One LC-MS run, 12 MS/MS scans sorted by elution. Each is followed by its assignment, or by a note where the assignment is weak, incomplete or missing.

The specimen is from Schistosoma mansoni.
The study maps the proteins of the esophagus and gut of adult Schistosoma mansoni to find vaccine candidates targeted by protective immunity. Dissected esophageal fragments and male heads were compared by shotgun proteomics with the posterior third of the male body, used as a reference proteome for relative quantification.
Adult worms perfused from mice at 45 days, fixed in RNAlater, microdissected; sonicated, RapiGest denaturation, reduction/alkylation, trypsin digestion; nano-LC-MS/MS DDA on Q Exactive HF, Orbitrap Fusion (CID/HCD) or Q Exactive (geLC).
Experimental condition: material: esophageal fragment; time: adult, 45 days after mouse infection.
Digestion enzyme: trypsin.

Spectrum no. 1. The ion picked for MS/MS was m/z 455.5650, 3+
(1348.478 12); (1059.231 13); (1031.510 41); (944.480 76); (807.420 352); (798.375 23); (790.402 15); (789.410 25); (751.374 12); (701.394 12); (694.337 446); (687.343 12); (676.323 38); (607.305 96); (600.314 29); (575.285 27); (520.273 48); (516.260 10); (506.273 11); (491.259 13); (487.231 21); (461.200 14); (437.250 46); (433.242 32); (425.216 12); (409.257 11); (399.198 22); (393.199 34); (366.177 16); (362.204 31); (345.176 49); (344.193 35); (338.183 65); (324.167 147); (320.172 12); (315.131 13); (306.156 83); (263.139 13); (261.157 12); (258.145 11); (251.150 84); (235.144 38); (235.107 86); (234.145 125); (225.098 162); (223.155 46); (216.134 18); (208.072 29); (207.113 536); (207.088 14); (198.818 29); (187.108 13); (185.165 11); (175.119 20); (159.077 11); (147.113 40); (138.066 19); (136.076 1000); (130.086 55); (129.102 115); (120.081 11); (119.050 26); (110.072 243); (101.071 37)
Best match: AYVSHLSSSAQSK
Conf.: 99%
Fragment ions:
(1348.478 12) [?]; (1059.231 13) [?]; (1031.510 41) [y10]; (944.480 76) [y9]; (807.420 352) [y8]; (798.375 23) [?]; (790.402 15) [y8-NH3]; (789.410 25) [y8-H2O]; (751.374 12) [?]; (701.394 12) [?]; (694.337 446) [y7]; (687.343 12) [?]; (676.323 38) [y7-H2O]; (607.305 96) [y6]; (600.314 29) [?]; (575.285 27) [?]; (520.273 48) [y5]; (516.260 10) [y10 2+]; (506.273 11) [?]; (491.259 13) [?]; (487.231 21) [int. YVSH]; (461.200 14) [?]; (437.250 46) [int. VSHL]; (433.242 32) [y4]; (425.216 12) [int. SHLS]; (409.257 11) [?]; (399.198 22) [?]; (393.199 34) [?]; (366.177 16) [?]; (362.204 31) [y3]; (345.176 49) [y3-NH3]; (344.193 35) [y3-H2O]; (338.183 65) [int. SHL]; (324.167 147) [int. VSH]; (320.172 12) [int. SHL-H2O]; (315.131 13) [?]; (306.156 83) [int. VSH-H2O]; (263.139 13) [int. YV]; (261.157 12) [?]; (258.145 11) [?]; (251.150 84) [int. HL]; (235.144 38) [int. YV-CO]; (235.107 86) [b2]; (234.145 125) [y2]; (225.098 162) [int. SH]; (223.155 46) [int. HL-CO]; (216.134 18) [y2-H2O]; (208.072 29) [?]; (207.113 536) [a2]; (207.088 14) [int. SH-H2O]; (198.818 29) [?]; (187.108 13) [int. VS]; (185.165 11) [?]; (175.119 20) [?]; (159.077 11) [int. SA]; (147.113 40) [y1]; (138.066 19) [?]; (136.076 1000) [immonium Y]; (130.086 55) [y1-NH3]; (129.102 115) [y1-H2O]; (120.081 11) [?]; (119.050 26) [?]; (110.072 243) [immonium H]; (101.071 37) [immonium Q]

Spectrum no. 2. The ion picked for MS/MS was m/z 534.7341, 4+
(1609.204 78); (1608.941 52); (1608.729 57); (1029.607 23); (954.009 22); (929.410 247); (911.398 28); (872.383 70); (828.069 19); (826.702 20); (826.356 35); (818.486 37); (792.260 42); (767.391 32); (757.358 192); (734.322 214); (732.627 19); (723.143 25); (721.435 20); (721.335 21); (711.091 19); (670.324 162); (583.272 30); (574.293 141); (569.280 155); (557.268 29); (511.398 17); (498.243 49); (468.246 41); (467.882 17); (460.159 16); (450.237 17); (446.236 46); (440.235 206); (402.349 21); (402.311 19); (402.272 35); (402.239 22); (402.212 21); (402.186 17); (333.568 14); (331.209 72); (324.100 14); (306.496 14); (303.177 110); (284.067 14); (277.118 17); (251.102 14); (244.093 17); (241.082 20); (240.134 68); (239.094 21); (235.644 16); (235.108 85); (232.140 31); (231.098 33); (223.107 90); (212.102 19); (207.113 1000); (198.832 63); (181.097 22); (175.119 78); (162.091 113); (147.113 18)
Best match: SFEEKVDENEGDSTEHQR
Conf.: 99%
Fragment ions:
(1609.204 78) [?]; (1608.941 52) [?]; (1608.729 57) [?]; (1029.607 23) [?]; (954.009 22) [?]; (929.410 247) [y8]; (911.398 28) [y8-H2O]; (872.383 70) [y7]; (828.069 19) [?]; (826.702 20) [?]; (826.356 35) [?]; (818.486 37) [?]; (792.260 42) [?]; (767.391 32) [?]; (757.358 192) [y6]; (734.322 214) [?]; (732.627 19) [?]; (723.143 25) [?]; (721.435 20) [?]; (721.335 21) [?]; (711.091 19) [?]; (670.324 162) [y5]; (583.272 30) [?]; (574.293 141) [?]; (569.280 155) [y4]; (557.268 29) [?]; (511.398 17) [?]; (498.243 49) [?]; (468.246 41) [?]; (467.882 17) [?]; (460.159 16) [?]; (450.237 17) [?]; (446.236 46) [?]; (440.235 206) [y3]; (402.349 21) [?]; (402.311 19) [?]; (402.272 35) [?]; (402.239 22) [?]; (402.212 21) [?]; (402.186 17) [?]; (333.568 14) [?]; (331.209 72) [?]; (324.100 14) [?]; (306.496 14) [?]; (303.177 110) [y2]; (284.067 14) [?]; (277.118 17) [int. FE]; (251.102 14) [?]; (244.093 17) [int. EN]; (241.082 20) [?]; (240.134 68) [?]; (239.094 21) [?]; (235.644 16) [?]; (235.108 85) [b2]; (232.140 31) [?]; (231.098 33) [int. TE]; (223.107 90) [?]; (212.102 19) [?]; (207.113 1000) [a2]; (198.832 63) [?]; (181.097 22) [?]; (175.119 78) [y1]; (162.091 113) [?]; (147.113 18) [?]
Probably co-isolated: GDYC(+57.02)QDVGR (2+), giving y2 232.140, y3 331.209, y4 446.236, y5 574.293, y6 734.322

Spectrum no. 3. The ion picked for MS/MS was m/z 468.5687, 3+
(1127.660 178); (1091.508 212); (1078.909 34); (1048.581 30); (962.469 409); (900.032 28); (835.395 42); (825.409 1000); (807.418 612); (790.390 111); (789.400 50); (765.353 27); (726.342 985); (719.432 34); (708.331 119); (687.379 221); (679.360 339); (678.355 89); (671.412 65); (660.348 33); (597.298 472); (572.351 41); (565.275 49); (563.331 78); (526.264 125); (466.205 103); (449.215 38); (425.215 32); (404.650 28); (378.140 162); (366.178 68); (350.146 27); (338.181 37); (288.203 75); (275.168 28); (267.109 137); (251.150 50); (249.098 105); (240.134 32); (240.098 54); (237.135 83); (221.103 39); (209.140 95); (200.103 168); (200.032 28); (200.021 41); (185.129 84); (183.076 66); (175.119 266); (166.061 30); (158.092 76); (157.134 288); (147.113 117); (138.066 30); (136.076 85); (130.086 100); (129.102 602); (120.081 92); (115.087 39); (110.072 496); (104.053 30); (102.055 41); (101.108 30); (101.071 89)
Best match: IAQEHVEATSYR
Conf.: 99%
Fragment ions:
(1127.660 178) [?]; (1091.508 212) [y9]; (1078.909 34) [?]; (1048.581 30) [?]; (962.469 409) [y8]; (900.032 28) [?]; (835.395 42) [?]; (825.409 1000) [y7]; (807.418 612) [?]; (790.390 111) [?]; (789.400 50) [?]; (765.353 27) [?]; (726.342 985) [y6]; (719.432 34) [?]; (708.331 119) [y6-H2O]; (687.379 221) [?]; (679.360 339) [?]; (678.355 89) [b6]; (671.412 65) [?]; (660.348 33) [b6-H2O]; (597.298 472) [y5]; (572.351 41) [?]; (565.275 49) [?]; (563.331 78) [?]; (526.264 125) [y4]; (466.205 103) [int. AQEH]; (449.215 38) [?]; (425.215 32) [y3]; (404.650 28) [?]; (378.140 162) [?]; (366.178 68) [int. EHV]; (350.146 27) [?]; (338.181 37) [y2]; (288.203 75) [?]; (275.168 28) [?]; (267.109 137) [int. EH]; (251.150 50) [?]; (249.098 105) [int. EH-H2O]; (240.134 32) [?]; (240.098 54) [?]; (237.135 83) [int. HV]; (221.103 39) [?]; (209.140 95) [int. HV-CO]; (200.103 168) [int. AQ]; (200.032 28) [?]; (200.021 41) [?]; (185.129 84) [b2]; (183.076 66) [?]; (175.119 266) [y1]; (166.061 30) [?]; (158.092 76) [y1-NH3]; (157.134 288) [a2]; (147.113 117) [?]; (138.066 30) [?]; (136.076 85) [immonium Y]; (130.086 100) [?]; (129.102 602) [?]; (120.081 92) [?]; (115.087 39) [?]; (110.072 496) [immonium H]; (104.053 30) [?]; (102.055 41) [immonium E]; (101.108 30) [?]; (101.071 89) [immonium Q]

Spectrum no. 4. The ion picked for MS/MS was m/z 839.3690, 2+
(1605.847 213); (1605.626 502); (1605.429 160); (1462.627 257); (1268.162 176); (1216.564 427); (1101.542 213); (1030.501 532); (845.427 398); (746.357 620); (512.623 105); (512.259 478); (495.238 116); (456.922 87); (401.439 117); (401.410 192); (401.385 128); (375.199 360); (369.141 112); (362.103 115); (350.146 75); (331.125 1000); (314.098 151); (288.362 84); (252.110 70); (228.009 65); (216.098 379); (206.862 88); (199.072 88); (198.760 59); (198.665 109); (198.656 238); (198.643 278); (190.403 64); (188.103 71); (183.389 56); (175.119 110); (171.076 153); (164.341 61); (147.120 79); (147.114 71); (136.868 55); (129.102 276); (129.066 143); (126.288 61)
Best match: TNDMDAGQVSFHNNK
Conf.: 99%
Fragment ions:
(1605.847 213) [?]; (1605.626 502) [?]; (1605.429 160) [?]; (1462.627 257) [y13]; (1268.162 176) [?]; (1216.564 427) [y11]; (1101.542 213) [y10]; (1030.501 532) [y9]; (845.427 398) [y7]; (746.357 620) [y6]; (512.623 105) [?]; (512.259 478) [y4]; (495.238 116) [?]; (456.922 87) [?]; (401.439 117) [?]; (401.410 192) [?]; (401.385 128) [?]; (375.199 360) [y3]; (369.141 112) [?]; (362.103 115) [int. DMD]; (350.146 75) [?]; (331.125 1000) [b3]; (314.098 151) [b3-NH3]; (288.362 84) [?]; (252.110 70) [int. HN]; (228.009 65) [?]; (216.098 379) [b2]; (206.862 88) [?]; (199.072 88) [b2-NH3]; (198.760 59) [?]; (198.665 109) [?]; (198.656 238) [?]; (198.643 278) [?]; (190.403 64) [?]; (188.103 71) [a2]; (183.389 56) [?]; (175.119 110) [?]; (171.076 153) [?]; (164.341 61) [?]; (147.120 79) [?]; (147.114 71) [y1]; (136.868 55) [?]; (129.102 276) [y1-H2O]; (129.066 143) [int. AG]; (126.288 61) [?]

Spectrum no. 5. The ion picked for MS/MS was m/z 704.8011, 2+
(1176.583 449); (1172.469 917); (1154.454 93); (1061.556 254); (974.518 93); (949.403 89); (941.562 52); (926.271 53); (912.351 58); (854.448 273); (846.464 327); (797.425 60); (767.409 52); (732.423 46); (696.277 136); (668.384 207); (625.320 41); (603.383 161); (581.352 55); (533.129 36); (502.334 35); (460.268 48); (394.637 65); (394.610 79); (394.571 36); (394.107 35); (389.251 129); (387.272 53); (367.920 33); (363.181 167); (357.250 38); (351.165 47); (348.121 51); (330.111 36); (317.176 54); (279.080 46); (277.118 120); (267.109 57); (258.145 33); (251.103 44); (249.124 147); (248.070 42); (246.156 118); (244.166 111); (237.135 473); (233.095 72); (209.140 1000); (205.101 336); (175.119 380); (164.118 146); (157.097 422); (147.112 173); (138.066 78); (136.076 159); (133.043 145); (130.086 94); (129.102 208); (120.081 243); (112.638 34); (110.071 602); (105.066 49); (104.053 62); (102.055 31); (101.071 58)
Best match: HVPYTDMSDMGR
Conf.: 90%
Fragment ions:
(1176.583 449) [?]; (1172.469 917) [y10]; (1154.454 93) [y10-H2O]; (1061.556 254) [?]; (974.518 93) [?]; (949.403 89) [?]; (941.562 52) [?]; (926.271 53) [?]; (912.351 58) [y8]; (854.448 273) [?]; (846.464 327) [?]; (797.425 60) [?]; (767.409 52) [?]; (732.423 46) [?]; (696.277 136) [y6]; (668.384 207) [?]; (625.320 41) [?]; (603.383 161) [?]; (581.352 55) [?]; (533.129 36) [?]; (502.334 35) [?]; (460.268 48) [?]; (394.637 65) [?]; (394.610 79) [?]; (394.571 36) [?]; (394.107 35) [?]; (389.251 129) [?]; (387.272 53) [?]; (367.920 33) [?]; (363.181 167) [y3]; (357.250 38) [?]; (351.165 47) [?]; (348.121 51) [int. TDM]; (330.111 36) [int. TDM-H2O]; (317.176 54) [?]; (279.080 46) [?]; (277.118 120) [?]; (267.109 57) [?]; (258.145 33) [?]; (251.103 44) [?]; (249.124 147) [?]; (248.070 42) [?]; (246.156 118) [?]; (244.166 111) [?]; (237.135 473) [b2]; (233.095 72) [?]; (209.140 1000) [a2]; (205.101 336) [?]; (175.119 380) [y1]; (164.118 146) [?]; (157.097 422) [?]; (147.112 173) [?]; (138.066 78) [?]; (136.076 159) [immonium Y]; (133.043 145) [?]; (130.086 94) [?]; (129.102 208) [?]; (120.081 243) [?]; (112.638 34) [?]; (110.071 602) [immonium H]; (105.066 49) [?]; (104.053 62) [immonium M]; (102.055 31) [?]; (101.071 58) [?]

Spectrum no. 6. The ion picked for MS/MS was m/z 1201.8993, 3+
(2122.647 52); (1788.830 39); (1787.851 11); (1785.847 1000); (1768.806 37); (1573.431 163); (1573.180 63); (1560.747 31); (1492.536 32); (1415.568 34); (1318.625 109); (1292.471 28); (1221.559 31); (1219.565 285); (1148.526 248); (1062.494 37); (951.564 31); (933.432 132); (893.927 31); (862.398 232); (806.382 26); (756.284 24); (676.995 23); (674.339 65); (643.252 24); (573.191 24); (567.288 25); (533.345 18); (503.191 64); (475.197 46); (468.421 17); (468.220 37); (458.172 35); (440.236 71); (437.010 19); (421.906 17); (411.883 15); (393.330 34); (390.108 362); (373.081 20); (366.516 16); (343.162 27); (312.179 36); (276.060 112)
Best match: C(+57.02)DNLSADGASVIGLQM(+15.99)GLPQNQVASQAGMSFGAHR
Conf.: 90%
Fragment ions:
(2122.647 52) [?]; (1788.830 39) [?]; (1787.851 11) [?]; (1785.847 1000) [y17]; (1768.806 37) [y17-NH3]; (1573.431 163) [?]; (1573.180 63) [?]; (1560.747 31) [y15]; (1492.536 32) [?]; (1415.568 34) [?]; (1318.625 109) [y13]; (1292.471 28) [?]; (1221.559 31) [?]; (1219.565 285) [y12]; (1148.526 248) [y11]; (1062.494 37) [?]; (951.564 31) [?]; (933.432 132) [y9]; (893.927 31) [?]; (862.398 232) [y8]; (806.382 26) [?]; (756.284 24) [?]; (676.995 23) [?]; (674.339 65) [y6]; (643.252 24) [b6-H2O]; (573.191 24) [b5-NH3]; (567.288 25) [int. PQNQV]; (533.345 18) [?]; (503.191 64) [b4]; (475.197 46) [a4]; (468.421 17) [?]; (468.220 37) [int. PQNQ]; (458.172 35) [?]; (440.236 71) [y4]; (437.010 19) [?]; (421.906 17) [?]; (411.883 15) [?]; (393.330 34) [?]; (390.108 362) [b3]; (373.081 20) [b3-NH3]; (366.516 16) [?]; (343.162 27) [int. DNL]; (312.179 36) [y2]; (276.060 112) [b2]

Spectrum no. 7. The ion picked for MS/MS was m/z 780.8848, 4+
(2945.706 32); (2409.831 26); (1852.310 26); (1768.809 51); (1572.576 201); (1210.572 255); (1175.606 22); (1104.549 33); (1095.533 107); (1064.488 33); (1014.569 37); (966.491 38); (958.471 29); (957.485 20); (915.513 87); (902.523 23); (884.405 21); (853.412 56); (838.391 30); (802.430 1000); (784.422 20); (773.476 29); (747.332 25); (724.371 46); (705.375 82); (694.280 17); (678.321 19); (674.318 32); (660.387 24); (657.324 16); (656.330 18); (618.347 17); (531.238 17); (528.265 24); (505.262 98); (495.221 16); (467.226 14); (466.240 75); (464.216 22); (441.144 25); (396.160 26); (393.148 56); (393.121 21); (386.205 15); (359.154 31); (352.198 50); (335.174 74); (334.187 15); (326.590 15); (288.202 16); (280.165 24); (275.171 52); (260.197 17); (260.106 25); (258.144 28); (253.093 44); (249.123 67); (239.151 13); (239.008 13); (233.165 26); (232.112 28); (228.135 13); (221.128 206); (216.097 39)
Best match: TFM(+15.99)GSVSDYVIHHANTAVC(+57.02)VIPSITEQK
Conf.: 90%
Fragment ions:
(2945.706 32) [?]; (2409.831 26) [?]; (1852.310 26) [?]; (1768.809 51) [?]; (1572.576 201) [?]; (1210.572 255) [?]; (1175.606 22) [?]; (1104.549 33) [?]; (1095.533 107) [?]; (1064.488 33) [?]; (1014.569 37) [y9]; (966.491 38) [?]; (958.471 29) [?]; (957.485 20) [?]; (915.513 87) [y8]; (902.523 23) [?]; (884.405 21) [?]; (853.412 56) [?]; (838.391 30) [b15 2+]; (802.430 1000) [y7]; (784.422 20) [y7-H2O]; (773.476 29) [?]; (747.332 25) [?]; (724.371 46) [?]; (705.375 82) [y6]; (694.280 17) [?]; (678.321 19) [?]; (674.318 32) [?]; (660.387 24) [?]; (657.324 16) [?]; (656.330 18) [?]; (618.347 17) [y5]; (531.238 17) [?]; (528.265 24) [int. PSITE]; (505.262 98) [y4]; (495.221 16) [?]; (467.226 14) [?]; (466.240 75) [?]; (464.216 22) [?]; (441.144 25) [?]; (396.160 26) [b3]; (393.148 56) [?]; (393.121 21) [?]; (386.205 15) [y3-H2O]; (359.154 31) [int. TEQ]; (352.198 50) [?]; (335.174 74) [?]; (334.187 15) [?]; (326.590 15) [?]; (288.202 16) [?]; (280.165 24) [?]; (275.171 52) [y2]; (260.197 17) [?]; (260.106 25) [int. VC(+57.02)]; (258.144 28) [y2-NH3]; (253.093 44) [?]; (249.123 67) [b2]; (239.151 13) [?]; (239.008 13) [?]; (233.165 26) [?]; (232.112 28) [int. VC(+57.02)-CO]; (228.135 13) [?]; (221.128 206) [a2]; (216.097 39) [int. NT]
Probably co-isolated: TLHDELEFIEGMK (2+), giving y3 335.174, b3 352.198, y4 464.216, b4 467.226, y6 724.371, y7 853.412, y8 966.491, y9 1095.533, y10 1210.572

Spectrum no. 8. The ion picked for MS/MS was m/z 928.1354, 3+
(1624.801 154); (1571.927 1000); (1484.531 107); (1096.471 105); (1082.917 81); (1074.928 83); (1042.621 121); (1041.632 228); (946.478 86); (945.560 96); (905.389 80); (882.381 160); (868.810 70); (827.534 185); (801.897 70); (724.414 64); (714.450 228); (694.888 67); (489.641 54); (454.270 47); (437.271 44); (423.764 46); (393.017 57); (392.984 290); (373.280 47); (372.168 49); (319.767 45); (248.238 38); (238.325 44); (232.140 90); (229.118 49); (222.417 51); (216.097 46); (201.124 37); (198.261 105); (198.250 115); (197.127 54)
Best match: LPESPDQDVDASSGETIDVLGNGLIIK
Conf.: 60%
Alternatives: other - 40%
Fragment ions:
(1624.801 154) [?]; (1571.927 1000) [?]; (1484.531 107) [?]; (1096.471 105) [b10]; (1082.917 81) [?]; (1074.928 83) [?]; (1042.621 121) [?]; (1041.632 228) [y10]; (946.478 86) [?]; (945.560 96) [?]; (905.389 80) [?]; (882.381 160) [b8]; (868.810 70) [?]; (827.534 185) [y8]; (801.897 70) [?]; (724.414 64) [?]; (714.450 228) [y7]; (694.888 67) [?]; (489.641 54) [?]; (454.270 47) [?]; (437.271 44) [?]; (423.764 46) [?]; (393.017 57) [?]; (392.984 290) [?]; (373.280 47) [y3]; (372.168 49) [?]; (319.767 45) [?]; (248.238 38) [?]; (238.325 44) [?]; (232.140 90) [?]; (229.118 49) [?]; (222.417 51) [?]; (216.097 46) [?]; (201.124 37) [?]; (198.261 105) [?]; (198.250 115) [?]; (197.127 54) [?]

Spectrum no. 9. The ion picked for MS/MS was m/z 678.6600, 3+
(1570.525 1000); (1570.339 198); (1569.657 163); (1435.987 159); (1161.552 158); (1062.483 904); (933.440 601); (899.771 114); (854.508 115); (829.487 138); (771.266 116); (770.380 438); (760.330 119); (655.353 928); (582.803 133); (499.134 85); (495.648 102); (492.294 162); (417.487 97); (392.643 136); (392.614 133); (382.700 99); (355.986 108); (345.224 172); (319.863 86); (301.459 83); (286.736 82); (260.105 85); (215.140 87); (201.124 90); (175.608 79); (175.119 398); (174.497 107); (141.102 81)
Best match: VC(+57.02)QSIGDLVEYDYFGLR
Conf.: 99%
Fragment ions:
(1570.525 1000) [?]; (1570.339 198) [?]; (1569.657 163) [?]; (1435.987 159) [?]; (1161.552 158) [y9]; (1062.483 904) [y8]; (933.440 601) [y7]; (899.771 114) [?]; (854.508 115) [?]; (829.487 138) [?]; (771.266 116) [?]; (770.380 438) [y6]; (760.330 119) [b7]; (655.353 928) [y5]; (582.803 133) [?]; (499.134 85) [?]; (495.648 102) [?]; (492.294 162) [y4]; (417.487 97) [?]; (392.643 136) [?]; (392.614 133) [?]; (382.700 99) [?]; (355.986 108) [?]; (345.224 172) [y3]; (319.863 86) [?]; (301.459 83) [?]; (286.736 82) [?]; (260.105 85) [b2]; (215.140 87) [?]; (201.124 90) [int. SI]; (175.608 79) [?]; (175.119 398) [y1]; (174.497 107) [?]; (141.102 81) [?]

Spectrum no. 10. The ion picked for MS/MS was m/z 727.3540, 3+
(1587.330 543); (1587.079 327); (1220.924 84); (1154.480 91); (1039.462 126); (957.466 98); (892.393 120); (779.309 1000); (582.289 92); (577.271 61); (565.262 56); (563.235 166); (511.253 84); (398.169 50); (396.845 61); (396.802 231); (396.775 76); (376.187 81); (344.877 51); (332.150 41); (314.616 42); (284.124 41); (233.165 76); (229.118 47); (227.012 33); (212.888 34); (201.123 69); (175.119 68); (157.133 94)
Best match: LAPDANIAFIDFISENNC(+57.02)R
Conf.: 90%
Fragment ions:
(1587.330 543) [?]; (1587.079 327) [?]; (1220.924 84) [?]; (1154.480 91) [y9]; (1039.462 126) [y8]; (957.466 98) [?]; (892.393 120) [y7]; (779.309 1000) [y6]; (582.289 92) [b6]; (577.271 61) [?]; (565.262 56) [b6-NH3]; (563.235 166) [y4]; (511.253 84) [int. PDANI]; (398.169 50) [int. PDAN]; (396.845 61) [?]; (396.802 231) [?]; (396.775 76) [?]; (376.187 81) [int. FID]; (344.877 51) [?]; (332.150 41) [?]; (314.616 42) [?]; (284.124 41) [int. APD]; (233.165 76) [?]; (229.118 47) [int. ID]; (227.012 33) [?]; (212.888 34) [?]; (201.123 69) [int. IS]; (175.119 68) [y1]; (157.133 94) [a2]

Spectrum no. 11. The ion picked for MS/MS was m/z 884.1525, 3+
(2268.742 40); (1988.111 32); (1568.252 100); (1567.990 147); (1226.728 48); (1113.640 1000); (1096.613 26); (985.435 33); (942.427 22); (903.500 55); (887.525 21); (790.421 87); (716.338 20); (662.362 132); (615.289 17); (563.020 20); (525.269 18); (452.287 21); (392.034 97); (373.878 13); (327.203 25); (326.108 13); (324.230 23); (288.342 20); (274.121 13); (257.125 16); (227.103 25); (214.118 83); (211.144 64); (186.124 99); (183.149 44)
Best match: NVIC(+57.02)AGTPELANALIPLIQPVGYAR
Conf.: 90%
Fragment ions:
(2268.742 40) [?]; (1988.111 32) [?]; (1568.252 100) [?]; (1567.990 147) [?]; (1226.728 48) [y11]; (1113.640 1000) [y10]; (1096.613 26) [y10-NH3]; (985.435 33) [?]; (942.427 22) [b9]; (903.500 55) [y8]; (887.525 21) [?]; (790.421 87) [y7]; (716.338 20) [b7]; (662.362 132) [y6]; (615.289 17) [b6]; (563.020 20) [?]; (525.269 18) [int. PELAN]; (452.287 21) [int. PLIQ]; (392.034 97) [?]; (373.878 13) [?]; (327.203 25) [b3]; (326.108 13) [?]; (324.230 23) [int. LIP]; (288.342 20) [?]; (274.121 13) [int. IC(+57.02)]; (257.125 16) [int. ANA]; (227.103 25) [int. PE]; (214.118 83) [b2]; (211.144 64) [int. IP]; (186.124 99) [a2]; (183.149 44) [int. IP-CO]

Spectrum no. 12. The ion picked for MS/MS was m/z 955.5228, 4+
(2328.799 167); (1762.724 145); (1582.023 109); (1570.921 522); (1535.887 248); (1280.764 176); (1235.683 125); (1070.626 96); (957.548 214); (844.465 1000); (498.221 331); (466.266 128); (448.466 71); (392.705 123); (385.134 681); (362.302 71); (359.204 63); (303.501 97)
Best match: QSNSTISNPSLSGLALNLSQASIPTGPILLPQFISPR
Conf.: 60%
Alternatives: other - 40%
Fragment ions:
(2328.799 167) [?]; (1762.724 145) [?]; (1582.023 109) [?]; (1570.921 522) [?]; (1535.887 248) [y14]; (1280.764 176) [y11]; (1235.683 125) [?]; (1070.626 96) [y9]; (957.548 214) [y8]; (844.465 1000) [y7]; (498.221 331) [?]; (466.266 128) [int. PTGPI]; (448.466 71) [?]; (392.705 123) [?]; (385.134 681) [?]; (362.302 71) [?]; (359.204 63) [y3]; (303.501 97) [?]